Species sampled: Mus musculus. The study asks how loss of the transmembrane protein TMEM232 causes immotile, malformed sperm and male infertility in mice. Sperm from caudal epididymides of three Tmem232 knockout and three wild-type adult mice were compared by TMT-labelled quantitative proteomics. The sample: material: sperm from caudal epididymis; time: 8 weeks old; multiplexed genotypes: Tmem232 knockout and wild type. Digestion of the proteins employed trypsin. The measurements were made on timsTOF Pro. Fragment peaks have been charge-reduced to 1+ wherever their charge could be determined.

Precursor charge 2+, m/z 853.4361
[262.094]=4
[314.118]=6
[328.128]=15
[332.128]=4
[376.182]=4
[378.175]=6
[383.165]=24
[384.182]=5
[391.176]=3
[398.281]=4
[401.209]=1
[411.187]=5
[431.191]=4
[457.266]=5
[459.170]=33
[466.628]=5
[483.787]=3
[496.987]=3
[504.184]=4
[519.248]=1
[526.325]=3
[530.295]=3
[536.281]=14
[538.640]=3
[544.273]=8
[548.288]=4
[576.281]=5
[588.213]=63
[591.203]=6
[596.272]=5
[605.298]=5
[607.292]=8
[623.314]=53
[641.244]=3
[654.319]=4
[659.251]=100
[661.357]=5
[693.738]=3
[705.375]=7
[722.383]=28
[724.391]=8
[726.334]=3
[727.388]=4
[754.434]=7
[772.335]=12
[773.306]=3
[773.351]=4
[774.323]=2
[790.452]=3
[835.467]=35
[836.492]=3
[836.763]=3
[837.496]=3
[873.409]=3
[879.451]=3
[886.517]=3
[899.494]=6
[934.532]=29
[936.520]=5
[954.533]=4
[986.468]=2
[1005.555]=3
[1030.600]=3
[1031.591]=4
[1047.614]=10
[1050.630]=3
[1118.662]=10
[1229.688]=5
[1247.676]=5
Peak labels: y4 (536.281), y5 +S (623.314), y6 +V (722.383), y7 +L (835.467), y8 +V (934.532), y9 +L (1047.614), y10 +A (1118.662), y11 +E (1247.676), b3 +C(+39.99)AL (328.128), b4 +M (459.170), b5 +E (588.213), b6 +A (659.251), b7 +L (772.335), y4-17 (519.248), y5-18 (605.298), y9-17 (1030.600), y11-18 (1229.688), b6-18 (641.244), int(MEA-18) (314.118), int(MEA) (332.128)
Ranked matches:
* C(+39.99)ALMEALVLVSNQFK - 0.70
* none of these - 0.30